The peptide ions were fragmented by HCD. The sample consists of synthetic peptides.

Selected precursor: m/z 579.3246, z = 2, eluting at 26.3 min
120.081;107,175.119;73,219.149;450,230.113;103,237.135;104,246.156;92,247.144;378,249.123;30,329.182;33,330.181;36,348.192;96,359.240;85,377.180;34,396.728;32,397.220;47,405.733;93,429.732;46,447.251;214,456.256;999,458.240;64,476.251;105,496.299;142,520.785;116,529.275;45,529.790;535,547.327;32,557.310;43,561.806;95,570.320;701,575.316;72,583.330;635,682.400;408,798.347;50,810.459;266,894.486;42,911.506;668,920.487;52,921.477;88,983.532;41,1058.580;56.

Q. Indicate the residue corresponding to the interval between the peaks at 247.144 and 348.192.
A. That is a gap of 101.048, so it matches threonine (T) (residue mass 101.048).

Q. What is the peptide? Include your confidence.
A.
1. VFTQVSHLAR (prob. 99%)

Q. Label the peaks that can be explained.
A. 120.081 (imm F), 175.119 (y1), 219.149 (a2), 230.113 (TQ internal), 246.156 (y2), 247.144 (b2), 249.123 (FT internal), 329.182 (TQV internal), 330.181 (b3-H2O), 348.192 (b3), 359.240 (y3), 377.180 (FTQ internal), 396.728 (y7-H2O^2), 397.220 (y7-NH3^2), 405.733 (y7^2), 447.251 (y8-H2O^2), 456.256 (y8^2), 458.240 (b4-H2O), 476.251 (b4), 496.299 (y4), 520.785 (y9-H2O^2), 529.790 (y9^2), 547.327 (a5), 557.310 (b5-H2O), 570.320 (precursor-H2O^2), 575.316 (b5), 583.330 (y5), 682.400 (y6), 810.459 (y7), 894.486 (b8-H2O), 911.506 (y8), 983.532 (b9), 1058.580 (y9)